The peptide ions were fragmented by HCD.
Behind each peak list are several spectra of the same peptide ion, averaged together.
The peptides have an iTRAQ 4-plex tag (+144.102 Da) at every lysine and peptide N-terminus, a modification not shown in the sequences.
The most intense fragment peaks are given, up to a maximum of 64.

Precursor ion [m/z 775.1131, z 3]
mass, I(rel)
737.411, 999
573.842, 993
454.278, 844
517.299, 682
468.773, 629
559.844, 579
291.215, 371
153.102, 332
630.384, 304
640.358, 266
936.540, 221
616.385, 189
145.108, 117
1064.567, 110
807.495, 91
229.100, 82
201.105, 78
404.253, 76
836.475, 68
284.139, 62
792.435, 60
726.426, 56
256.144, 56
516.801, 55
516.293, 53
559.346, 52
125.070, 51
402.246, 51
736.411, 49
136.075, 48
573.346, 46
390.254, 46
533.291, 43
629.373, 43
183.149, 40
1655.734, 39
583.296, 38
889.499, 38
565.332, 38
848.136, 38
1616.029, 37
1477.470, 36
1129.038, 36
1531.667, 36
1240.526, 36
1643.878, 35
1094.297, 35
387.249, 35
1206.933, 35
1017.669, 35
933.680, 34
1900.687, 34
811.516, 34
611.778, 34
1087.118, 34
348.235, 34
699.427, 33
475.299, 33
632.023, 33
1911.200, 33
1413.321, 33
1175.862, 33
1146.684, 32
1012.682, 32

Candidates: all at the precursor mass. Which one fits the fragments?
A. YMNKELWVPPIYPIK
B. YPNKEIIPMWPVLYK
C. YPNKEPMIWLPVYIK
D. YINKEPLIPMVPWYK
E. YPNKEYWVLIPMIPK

D

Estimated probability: 99%
Matched peaks: 136.075 = immonium Y, 145.108 = whole tag, 201.105 = int. PM-CO, 229.100 = int. PM, 256.144 = int. PW-CO, 284.139 = int. PW, 291.215 = y_1+, 387.249 = int. NK, 402.246 = int. KE, 404.253 = b_4++, 454.278 = y_2+, 468.773 = b_5++, 516.293 = int. NKE, 517.299 = b_6++, 565.332 = b_7-NH3++, 573.842 = b_7++, 629.373 = int. INKE, 630.384 = b_8++, 640.358 = y_3+, 737.411 = y_4+, 807.495 = b_4+, 836.475 = y_5+, 936.540 = b_5+, 1064.567 = y_7+, 1146.684 = b_7+